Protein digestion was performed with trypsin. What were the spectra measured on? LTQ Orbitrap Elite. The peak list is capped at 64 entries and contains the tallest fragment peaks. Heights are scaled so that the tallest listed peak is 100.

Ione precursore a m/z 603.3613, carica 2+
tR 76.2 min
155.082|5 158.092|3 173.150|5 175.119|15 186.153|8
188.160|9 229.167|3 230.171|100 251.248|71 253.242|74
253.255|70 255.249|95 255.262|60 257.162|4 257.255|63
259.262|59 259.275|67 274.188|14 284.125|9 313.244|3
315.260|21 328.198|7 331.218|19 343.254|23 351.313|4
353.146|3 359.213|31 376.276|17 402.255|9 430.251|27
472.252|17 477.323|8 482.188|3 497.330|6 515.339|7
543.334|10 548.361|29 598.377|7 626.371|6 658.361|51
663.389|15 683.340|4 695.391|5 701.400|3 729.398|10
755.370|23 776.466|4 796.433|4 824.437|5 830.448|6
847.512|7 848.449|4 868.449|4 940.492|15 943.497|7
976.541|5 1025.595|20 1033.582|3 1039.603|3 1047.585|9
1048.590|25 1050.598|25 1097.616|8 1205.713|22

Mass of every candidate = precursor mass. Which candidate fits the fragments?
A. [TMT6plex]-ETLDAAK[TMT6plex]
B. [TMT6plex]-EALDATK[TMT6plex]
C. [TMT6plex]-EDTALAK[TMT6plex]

B
b and y ions that find a matching peak: 4 for A, 12 for B and 4 for C.

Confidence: confident, 99%
Fragment ions: 376.276 = y1, 477.323 = y2, 548.361 = y3, 663.389 = y4, 776.466 = y5, 847.512 = y6, 359.213 = b1, 430.251 = b2, 543.334 = b3, 658.361 = b4, 729.398 = b5, 830.448 = b6, 331.218 = a1, 402.255 = a2, 515.339 = a3, 701.400 = a5, 1205.713 = precursor, 230.171 = whole tag